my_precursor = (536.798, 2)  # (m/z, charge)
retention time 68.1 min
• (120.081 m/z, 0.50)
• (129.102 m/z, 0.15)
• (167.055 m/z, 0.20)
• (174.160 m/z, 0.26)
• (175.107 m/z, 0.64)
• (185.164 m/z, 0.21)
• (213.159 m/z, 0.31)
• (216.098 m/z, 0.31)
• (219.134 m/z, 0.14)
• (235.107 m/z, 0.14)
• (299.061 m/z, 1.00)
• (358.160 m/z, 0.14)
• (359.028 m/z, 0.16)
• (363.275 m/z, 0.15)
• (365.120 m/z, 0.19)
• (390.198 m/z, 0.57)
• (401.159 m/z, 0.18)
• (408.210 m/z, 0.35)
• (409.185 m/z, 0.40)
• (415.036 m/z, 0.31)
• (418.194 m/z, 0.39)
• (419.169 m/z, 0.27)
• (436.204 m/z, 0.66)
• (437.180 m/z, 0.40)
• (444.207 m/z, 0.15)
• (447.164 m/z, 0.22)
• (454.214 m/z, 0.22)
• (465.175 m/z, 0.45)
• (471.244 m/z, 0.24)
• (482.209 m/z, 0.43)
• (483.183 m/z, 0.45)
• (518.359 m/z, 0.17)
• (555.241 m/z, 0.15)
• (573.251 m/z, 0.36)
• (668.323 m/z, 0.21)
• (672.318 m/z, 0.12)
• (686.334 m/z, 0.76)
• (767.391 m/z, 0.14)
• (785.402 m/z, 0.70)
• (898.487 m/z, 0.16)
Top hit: SQVEEIVLVG
Match confidence: 99%
Chemical formula: C47H81N11O17
Protein: Heat shock protein HSP70 (HSP70, P41797)
Location: 328-337
Measured neutral mass: 1071.581 Da
Peptide ends: one end was not made by the enzyme
Residues the ladder does not order: S1-Q2, V3-E4, V9-G10
Assigned peaks:
| m/z | ion |
|---|---|
| 175.107 | y2 |
| 216.098 | b2 |
| 444.207 | b4 |
| 573.251 | b5 |
| 686.334 | b6 |
| 785.402 | b7 |
| 898.487 | b8 |
| 555.241 | b5-H2O |
| 668.323 | b6-H2O |
| 767.391 | b7-H2O |
| 358.160 | int VEE |
| 471.244 | int VEEI |

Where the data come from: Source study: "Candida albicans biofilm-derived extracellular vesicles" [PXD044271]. Sample from Candida albicans. Proteomic identification of proteins carried by extracellular vesicles isolated from 48-h biofilms of Candida albicans, used to study the vesicles' roles in caspofungin tolerance, biofilm detachment and proteolytic activity. The deposited run covers vesicles from strain SC5314. The sample: strain: SC5314; material: biofilm-derived extracellular vesicles; medium: RPMI 1640 with HEPES; time: 48 h biofilm growth. The digesting enzyme was trypsin. What were the spectra measured on? Q Exactive HF.